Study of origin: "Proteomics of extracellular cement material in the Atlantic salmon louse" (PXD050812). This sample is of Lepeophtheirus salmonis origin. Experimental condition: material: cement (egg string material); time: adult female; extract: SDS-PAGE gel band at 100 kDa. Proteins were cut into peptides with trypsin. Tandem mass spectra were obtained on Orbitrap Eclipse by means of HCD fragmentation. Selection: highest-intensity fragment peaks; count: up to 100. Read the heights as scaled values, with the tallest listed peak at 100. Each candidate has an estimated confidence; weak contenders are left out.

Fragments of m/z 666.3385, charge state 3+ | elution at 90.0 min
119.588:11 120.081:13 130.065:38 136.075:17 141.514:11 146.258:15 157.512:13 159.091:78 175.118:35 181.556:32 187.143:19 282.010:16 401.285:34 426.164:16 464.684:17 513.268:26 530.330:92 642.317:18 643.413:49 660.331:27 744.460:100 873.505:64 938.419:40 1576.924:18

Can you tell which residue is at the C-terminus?
Arginine, symbol R.

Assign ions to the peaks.
- y1, 175.12
- y3, 401.29
- y4, 530.33
- y5, 643.41
- y6, 744.46
- y7, 873.51
- b6, 513.27
- b7, 660.33
- b9, 938.42
- b7-H2O, 642.32
- internal-FYD, 426.16
- imm. F, 120.08
- imm. Y, 136.08
- imm. W, 159.09

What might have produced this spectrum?
SPSGLAFYDWETLELIR (prob. 99%)